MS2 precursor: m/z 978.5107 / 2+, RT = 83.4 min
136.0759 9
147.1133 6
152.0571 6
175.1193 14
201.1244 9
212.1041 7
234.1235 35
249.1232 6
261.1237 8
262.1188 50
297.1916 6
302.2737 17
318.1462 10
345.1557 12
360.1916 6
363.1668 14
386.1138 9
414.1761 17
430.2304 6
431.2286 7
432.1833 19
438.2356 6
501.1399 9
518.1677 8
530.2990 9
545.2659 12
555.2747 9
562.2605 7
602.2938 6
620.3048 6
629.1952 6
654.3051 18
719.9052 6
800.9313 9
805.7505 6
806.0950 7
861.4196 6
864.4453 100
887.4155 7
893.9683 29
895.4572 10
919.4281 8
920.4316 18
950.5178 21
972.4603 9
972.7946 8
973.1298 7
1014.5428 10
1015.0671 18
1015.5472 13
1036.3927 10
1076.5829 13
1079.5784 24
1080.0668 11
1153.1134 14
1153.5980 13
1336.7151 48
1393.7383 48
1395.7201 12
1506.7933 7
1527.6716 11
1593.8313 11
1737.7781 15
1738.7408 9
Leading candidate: NFTSLGPYVLPISEQYK
Certainty: near certain, 99%
PTMs: none
Bonds covered: 8 of 16
Protein match: 3-ketoacyl-CoA synthase (FAE, D8LTR7)
Residues: 359-375
Protein's organism: Ectocarpus siliculosus
Neutral mass: 1955.007 Da
Order not shown by the fragments: N1-F2, S4-L5, P7-L10, P11-I12, S13-E14, Q15-Y16
Marked peaks: 136.0759 [immonium Y], 147.1133 [y1], 201.1244 [int(SL)], 234.1235 [a2], 249.1232 [int(FT)], 261.1237 [int(PY)], 262.1188 [b2], 318.1462 [int(GPY)], 345.1557 [b3-H2O], 360.1916 [int(PYV)], 363.1668 [b3], 431.2286 [int(LGPY)], 432.1833 [b4-H2O], 438.2356 [y3], 545.2659 [b5-H2O], 555.2747 [int(PISEQ)], 602.2938 [b6-H2O], 620.3048 [b6], 654.3051 [y5], 864.4453 [y7], 1336.7151 [y11], 1393.7383 [y12]

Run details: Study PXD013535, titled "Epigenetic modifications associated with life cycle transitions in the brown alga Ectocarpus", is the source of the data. Organism: Ectocarpus siliculosus. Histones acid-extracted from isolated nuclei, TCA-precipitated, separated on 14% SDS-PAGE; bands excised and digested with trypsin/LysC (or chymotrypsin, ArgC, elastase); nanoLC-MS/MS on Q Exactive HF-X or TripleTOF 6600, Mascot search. The sample: strain: Ec32; material: histones from isolated nuclei; extract: acid-extracted histones, SDS-PAGE gel band, protease digest. Protein cleavage by trypsin. Instrument and fragmentation method: Q Exactive HF-X, HCD.